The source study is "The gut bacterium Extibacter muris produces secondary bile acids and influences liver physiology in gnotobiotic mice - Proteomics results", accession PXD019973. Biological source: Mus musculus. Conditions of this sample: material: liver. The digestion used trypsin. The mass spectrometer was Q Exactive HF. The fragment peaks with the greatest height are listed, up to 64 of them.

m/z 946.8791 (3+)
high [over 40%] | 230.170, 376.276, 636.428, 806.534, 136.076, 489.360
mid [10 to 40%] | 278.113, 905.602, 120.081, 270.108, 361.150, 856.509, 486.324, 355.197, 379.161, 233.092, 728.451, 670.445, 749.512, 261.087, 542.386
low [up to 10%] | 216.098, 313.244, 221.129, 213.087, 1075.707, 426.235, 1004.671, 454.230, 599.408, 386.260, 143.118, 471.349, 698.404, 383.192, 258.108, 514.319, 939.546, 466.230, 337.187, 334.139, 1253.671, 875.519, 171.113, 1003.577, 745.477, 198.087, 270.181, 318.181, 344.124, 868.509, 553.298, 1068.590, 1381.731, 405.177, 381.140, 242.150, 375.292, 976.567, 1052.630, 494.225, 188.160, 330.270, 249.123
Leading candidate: YNTFGEALK(tmt)QPDGIAVVGIFLK(tmt)
Est. probability: 99%
Other possibilities: -
Modified residues: a TMT 6/10/11-plex tag on K9 and a TMT 6/10/11-plex tag on K22; Elemental formula: C128[13C]8H214N28[15N]2O35; Explained intensity: 80%; Cleavages seen: 12 of 21; Protein: Carbonic anhydrase 3 (Ca3, P16015); Protein positions: 127-148; Protein's organism: Mus musculus
Peak identities: 376.276 is y1 +K(tmt), 489.360 is y2 +L, 636.428 is y3 +F, 749.512 is y4 +I, 806.534 is y5 +G, 905.602 is y6 +V, 1004.671 is y7 +V, 1075.707 is y8 +A, 278.113 is b2 +YN, 379.161 is b3 +T, 1253.671 is b9, 1381.731 is b10 +Q, 471.349 is y2-H2O, 261.087 is b2-NH3, 361.150 is b3-H2O, 143.118 is int(GI-CO), 171.113 is int(GI), 198.087 is int(NT-H2O), 213.087 is int(PD), 216.098 is int(NT), 221.129 is int(TF-CO), 242.150 is int(GIA), 249.123 is int(TF), 258.108 is int(GEA), 270.108 is int(PDG), 270.181 is int(AVV), 318.181 is int(GIF), 334.139 is int(FGE), 383.192 is int(PDGI), 405.177 is int(FGEA), 454.230 is int(PDGIA), 486.324 is int(K(tmt)Q), 542.386 is int(ALK(tmt)), 553.298 is int(PDGIAV), 599.408 is int(LK(tmt)Q), 670.445 is int(ALK(tmt)Q), 698.404 is int(K(tmt)QPD), 120.081 is imm F, 136.076 is imm Y, 230.170 is intact tag